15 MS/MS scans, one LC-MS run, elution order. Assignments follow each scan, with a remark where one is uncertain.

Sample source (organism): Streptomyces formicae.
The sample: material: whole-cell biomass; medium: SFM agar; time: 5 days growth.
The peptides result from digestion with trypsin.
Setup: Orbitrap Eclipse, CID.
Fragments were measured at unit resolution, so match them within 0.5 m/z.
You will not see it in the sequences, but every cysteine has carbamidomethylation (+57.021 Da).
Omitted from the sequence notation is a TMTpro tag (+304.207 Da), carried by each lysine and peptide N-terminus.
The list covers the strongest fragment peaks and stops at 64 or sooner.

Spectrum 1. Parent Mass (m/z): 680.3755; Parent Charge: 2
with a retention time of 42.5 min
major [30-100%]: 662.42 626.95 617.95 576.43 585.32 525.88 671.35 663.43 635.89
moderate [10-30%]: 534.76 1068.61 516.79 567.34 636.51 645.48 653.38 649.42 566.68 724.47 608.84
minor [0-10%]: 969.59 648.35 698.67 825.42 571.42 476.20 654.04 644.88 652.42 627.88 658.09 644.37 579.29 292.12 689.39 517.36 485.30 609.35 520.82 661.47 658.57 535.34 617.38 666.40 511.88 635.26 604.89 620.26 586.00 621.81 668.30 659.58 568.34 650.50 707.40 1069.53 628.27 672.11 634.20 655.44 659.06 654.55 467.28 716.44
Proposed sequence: unidentified

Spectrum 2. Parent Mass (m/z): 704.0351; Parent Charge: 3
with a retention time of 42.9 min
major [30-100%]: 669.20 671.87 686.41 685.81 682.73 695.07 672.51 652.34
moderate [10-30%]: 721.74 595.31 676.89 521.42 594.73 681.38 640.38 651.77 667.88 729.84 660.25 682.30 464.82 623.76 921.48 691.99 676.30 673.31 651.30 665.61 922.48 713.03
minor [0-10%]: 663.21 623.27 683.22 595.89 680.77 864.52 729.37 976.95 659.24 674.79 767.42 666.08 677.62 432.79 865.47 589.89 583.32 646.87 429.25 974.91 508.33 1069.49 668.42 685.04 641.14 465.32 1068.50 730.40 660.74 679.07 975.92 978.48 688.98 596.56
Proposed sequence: unidentified

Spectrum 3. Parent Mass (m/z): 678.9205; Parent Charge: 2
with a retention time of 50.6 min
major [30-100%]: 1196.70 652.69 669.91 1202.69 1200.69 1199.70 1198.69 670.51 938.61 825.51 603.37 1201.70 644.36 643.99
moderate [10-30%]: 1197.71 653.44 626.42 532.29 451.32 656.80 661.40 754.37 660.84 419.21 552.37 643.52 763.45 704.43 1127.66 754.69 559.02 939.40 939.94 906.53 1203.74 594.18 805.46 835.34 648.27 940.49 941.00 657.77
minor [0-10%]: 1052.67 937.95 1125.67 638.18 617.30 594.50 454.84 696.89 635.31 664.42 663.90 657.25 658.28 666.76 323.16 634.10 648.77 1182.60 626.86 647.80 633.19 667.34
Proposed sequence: NLATTTK (confidence 0.99)
Intensity explained: 28%
Annotated peaks: b1 419.21; y1 451.32; b2 532.29; y2 552.37; b3 603.37; y3-H2O 635.31; y3 653.44; precursor-H2O++ 669.91; b4 704.43; y4 754.37; b5 805.46; y5 825.51; b6 906.53; y6 938.61

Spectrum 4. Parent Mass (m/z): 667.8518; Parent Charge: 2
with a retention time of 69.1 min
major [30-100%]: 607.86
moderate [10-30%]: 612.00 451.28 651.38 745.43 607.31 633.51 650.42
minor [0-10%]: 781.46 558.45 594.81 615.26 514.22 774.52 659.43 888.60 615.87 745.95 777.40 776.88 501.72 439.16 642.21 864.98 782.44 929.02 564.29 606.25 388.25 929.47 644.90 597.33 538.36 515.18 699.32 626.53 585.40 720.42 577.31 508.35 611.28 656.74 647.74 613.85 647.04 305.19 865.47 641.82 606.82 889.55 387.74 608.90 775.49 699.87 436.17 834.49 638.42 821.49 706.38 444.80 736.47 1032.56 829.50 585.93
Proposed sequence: no confident match

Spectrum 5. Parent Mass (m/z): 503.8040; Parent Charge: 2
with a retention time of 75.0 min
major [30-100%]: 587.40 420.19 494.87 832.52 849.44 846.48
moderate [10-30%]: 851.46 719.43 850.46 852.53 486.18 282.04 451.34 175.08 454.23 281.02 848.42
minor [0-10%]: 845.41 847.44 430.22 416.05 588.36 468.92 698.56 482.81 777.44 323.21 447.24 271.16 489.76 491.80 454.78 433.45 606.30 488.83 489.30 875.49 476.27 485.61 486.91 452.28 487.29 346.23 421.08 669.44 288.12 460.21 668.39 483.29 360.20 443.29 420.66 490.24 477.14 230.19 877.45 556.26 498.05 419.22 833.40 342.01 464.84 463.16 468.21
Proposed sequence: no peptide assigned

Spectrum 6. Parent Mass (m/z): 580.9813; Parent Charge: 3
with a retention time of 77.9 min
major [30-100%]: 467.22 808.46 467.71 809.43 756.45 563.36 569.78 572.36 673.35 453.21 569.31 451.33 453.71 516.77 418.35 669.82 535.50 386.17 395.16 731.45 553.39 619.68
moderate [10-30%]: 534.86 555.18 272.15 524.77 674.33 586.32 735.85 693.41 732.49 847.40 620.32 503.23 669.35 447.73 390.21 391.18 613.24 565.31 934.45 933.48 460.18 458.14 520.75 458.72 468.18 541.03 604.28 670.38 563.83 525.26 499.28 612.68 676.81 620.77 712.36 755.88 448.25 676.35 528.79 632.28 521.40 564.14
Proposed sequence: not identified

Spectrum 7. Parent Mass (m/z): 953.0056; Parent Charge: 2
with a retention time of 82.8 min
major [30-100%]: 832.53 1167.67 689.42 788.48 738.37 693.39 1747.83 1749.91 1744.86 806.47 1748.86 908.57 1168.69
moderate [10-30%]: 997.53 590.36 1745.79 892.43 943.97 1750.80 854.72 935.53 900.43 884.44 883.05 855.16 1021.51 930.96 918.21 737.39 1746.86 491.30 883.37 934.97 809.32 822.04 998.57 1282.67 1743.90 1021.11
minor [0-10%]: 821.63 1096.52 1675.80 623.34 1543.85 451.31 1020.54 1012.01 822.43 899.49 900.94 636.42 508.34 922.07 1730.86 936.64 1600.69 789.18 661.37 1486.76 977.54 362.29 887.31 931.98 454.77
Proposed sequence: GGGFDAVLFTSSSTVR (confidence 0.99)
Intensity explained: 27%
Annotated peaks: b1 362.29; b4 623.34; y6 636.42; y7 737.39; b5 738.37; b6 809.32; y8 884.44; b7 908.57; precursor-H2O++ 943.97; y9 997.53; y9 M+1 998.57; b8 1021.51; y10 1096.52; y11 1167.67; y12 1282.67; y14 1486.76; y15 1543.85; b15 1730.86

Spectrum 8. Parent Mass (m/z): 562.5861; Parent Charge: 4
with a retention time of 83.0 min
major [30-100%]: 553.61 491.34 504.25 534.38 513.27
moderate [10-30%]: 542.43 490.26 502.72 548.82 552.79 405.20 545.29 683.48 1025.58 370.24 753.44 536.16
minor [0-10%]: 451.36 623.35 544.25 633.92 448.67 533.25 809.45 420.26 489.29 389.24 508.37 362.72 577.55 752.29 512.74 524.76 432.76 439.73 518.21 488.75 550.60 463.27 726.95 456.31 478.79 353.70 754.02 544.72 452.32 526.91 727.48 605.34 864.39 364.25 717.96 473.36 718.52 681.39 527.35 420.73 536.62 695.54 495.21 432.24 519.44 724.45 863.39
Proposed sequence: not identified

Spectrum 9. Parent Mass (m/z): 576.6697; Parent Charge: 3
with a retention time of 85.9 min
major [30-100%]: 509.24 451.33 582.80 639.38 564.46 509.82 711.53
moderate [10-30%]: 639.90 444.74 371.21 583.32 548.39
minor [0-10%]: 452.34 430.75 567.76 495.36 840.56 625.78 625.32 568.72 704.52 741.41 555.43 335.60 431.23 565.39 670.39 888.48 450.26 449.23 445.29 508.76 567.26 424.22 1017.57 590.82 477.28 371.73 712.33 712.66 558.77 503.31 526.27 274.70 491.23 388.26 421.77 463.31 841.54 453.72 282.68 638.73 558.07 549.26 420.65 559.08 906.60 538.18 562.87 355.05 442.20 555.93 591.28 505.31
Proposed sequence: HLDAFEFLK (confidence 0.99)
Intensity explained: 66%
Annotated peaks: b4++ 371.21; b5++ 444.74; y1 451.33; y1 M+1 452.34; b6++ 509.24; b2 555.43; y2 564.46; y2 M+1 565.39; b7++ 582.80; b8++ 639.38; b3 670.39; y3 711.53; y3 M+1 712.33; b4 741.41; y4 840.56; y4 M+1 841.54; b5 888.48; b6 1017.57

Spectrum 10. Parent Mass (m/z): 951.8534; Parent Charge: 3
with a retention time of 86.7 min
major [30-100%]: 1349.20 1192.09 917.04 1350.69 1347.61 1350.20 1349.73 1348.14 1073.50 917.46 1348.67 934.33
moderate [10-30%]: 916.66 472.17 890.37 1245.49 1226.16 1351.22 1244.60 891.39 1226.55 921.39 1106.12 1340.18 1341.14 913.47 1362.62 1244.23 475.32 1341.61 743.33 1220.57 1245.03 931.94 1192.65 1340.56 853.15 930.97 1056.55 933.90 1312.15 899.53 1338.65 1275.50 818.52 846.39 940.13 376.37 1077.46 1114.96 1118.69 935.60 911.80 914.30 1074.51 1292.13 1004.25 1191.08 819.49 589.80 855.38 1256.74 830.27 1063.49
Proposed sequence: VALIEDEKQFSIEVGDEAPR (confidence 0.75)
Annotated peaks: y4 472.17; b2 475.32; y7 743.33; y8-NH3 855.38; y13++ 890.37; b7-H2O or b13++ 1056.55; y16++ 1077.46; b14++ 1106.12; b16++ 1192.09; b18++ 1292.13; b19++ 1340.18; y12 1347.61

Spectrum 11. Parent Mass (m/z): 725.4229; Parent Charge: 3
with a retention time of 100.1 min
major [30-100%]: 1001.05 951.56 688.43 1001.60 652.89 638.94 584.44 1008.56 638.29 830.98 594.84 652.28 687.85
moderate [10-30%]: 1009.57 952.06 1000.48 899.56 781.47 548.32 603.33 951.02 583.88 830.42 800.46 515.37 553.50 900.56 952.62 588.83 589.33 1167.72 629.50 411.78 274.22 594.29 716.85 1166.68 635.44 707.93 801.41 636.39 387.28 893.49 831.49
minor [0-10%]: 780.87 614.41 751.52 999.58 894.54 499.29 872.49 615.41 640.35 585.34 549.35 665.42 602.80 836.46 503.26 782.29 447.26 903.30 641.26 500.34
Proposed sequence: LGYLAADPAVVDAVQLVR (confidence 0.90)
Intensity explained: 36%
Annotated peaks: y2 274.22; y3 387.28; y4 515.37; y11++ 583.88; b9++ 588.83; y5 614.41; b10-H2O++ 629.50; b3 or b10++ 638.29; b11++ 687.85; b4 751.52; b13++ 780.87; y7 800.46; y7 M+1 801.41; b14++ 830.42; b6 893.49; y8 899.56; b16++ 951.02; b17++ 1001.05; b7 1008.56; b7 M+1 1009.57; y11 1166.68

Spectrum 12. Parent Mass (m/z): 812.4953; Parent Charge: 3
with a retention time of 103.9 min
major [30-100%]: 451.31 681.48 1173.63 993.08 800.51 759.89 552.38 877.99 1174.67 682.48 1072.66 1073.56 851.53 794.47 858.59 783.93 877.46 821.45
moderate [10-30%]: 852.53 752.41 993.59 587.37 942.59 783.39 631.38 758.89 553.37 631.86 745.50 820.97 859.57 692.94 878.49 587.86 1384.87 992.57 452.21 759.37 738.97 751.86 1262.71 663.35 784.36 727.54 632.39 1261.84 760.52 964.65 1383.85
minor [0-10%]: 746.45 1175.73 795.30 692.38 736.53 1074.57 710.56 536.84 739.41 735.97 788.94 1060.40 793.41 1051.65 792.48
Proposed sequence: no peptide assigned

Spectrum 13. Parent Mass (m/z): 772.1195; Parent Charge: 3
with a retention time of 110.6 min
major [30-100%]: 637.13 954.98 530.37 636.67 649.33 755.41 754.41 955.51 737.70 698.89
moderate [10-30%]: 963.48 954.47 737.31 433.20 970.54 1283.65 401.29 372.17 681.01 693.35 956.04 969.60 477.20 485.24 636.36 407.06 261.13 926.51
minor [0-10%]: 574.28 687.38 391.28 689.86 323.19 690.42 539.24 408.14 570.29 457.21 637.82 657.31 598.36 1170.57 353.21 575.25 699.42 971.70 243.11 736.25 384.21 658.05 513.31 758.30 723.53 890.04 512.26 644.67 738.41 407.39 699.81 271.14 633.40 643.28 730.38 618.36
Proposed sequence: unassigned

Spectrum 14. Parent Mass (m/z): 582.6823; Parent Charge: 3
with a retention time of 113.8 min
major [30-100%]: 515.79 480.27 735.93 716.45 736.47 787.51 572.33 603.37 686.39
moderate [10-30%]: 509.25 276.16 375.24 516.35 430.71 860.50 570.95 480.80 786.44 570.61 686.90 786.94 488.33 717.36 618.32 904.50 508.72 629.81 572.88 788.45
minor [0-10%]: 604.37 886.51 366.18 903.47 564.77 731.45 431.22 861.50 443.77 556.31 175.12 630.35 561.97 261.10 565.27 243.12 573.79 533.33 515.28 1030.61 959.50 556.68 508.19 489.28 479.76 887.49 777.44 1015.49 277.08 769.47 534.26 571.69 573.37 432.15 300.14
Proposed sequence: EAILEVAIDLVTR (confidence 0.99)
Intensity explained: 68%
Annotated peaks: y1 175.12; y2 276.16; y3 375.24; y8++ 443.77; b6++ 480.27; y4 488.33; y4 M+1 489.28; y9++ 508.72; b7++ 515.79; y10++ 564.77; b8++ 572.33; y5 603.37; y5 M+1 604.37; b3 618.32; b9++ 629.81; b10++ 686.39; y6 716.45; y6 M+1 717.36; b4 731.45; b11++ 735.93; y7-H2O 769.47; b12-H2O++ 777.44; b12++ 786.44; y7 787.51; y7 M+1 788.45; b5 860.50; b5 M+1 861.50; y8 886.51; y8 M+1 887.49; b6 959.50; y9 1015.49; b7 1030.61

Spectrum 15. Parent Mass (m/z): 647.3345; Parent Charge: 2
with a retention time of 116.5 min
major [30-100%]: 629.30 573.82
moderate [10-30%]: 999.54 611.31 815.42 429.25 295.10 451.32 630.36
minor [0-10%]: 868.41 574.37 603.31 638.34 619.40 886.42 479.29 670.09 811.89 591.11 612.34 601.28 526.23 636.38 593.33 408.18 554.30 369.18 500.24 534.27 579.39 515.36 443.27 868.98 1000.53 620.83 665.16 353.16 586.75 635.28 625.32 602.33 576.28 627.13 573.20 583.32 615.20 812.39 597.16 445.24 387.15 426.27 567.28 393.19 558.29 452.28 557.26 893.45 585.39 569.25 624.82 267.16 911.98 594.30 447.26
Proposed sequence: no peptide assigned